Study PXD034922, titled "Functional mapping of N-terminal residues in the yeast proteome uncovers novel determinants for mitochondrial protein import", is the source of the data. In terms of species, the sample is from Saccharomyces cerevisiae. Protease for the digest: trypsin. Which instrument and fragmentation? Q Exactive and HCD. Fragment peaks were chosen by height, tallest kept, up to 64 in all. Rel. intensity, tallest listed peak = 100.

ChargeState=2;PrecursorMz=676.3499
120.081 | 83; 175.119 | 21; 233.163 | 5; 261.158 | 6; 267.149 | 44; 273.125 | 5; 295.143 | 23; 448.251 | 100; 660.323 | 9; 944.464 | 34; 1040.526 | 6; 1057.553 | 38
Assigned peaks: y(1) (175.119), y(5) (660.323), y(8) (944.464), y(9) (1057.553), b(2) (295.143), y(9)-17 (1040.526), a(2) (267.149), int(FL-28) (233.163), int(FL) (261.158), imm(F) (120.081)
Possible peptides:
  FFLGNLNNWAR [90%]
Modified residues: none
Elemental formula: C64H90N18O15
Theoretical neutral mass: 1350.6833 Da
Error: +1.4 ppm
Bond coverage: 4 of 10
From protein: SAGA complex/transcription factor TFIID complex subunit TAF6 (TAF6, P53040)
Position in protein: 407-417
Neutral mass: 1350.685 Da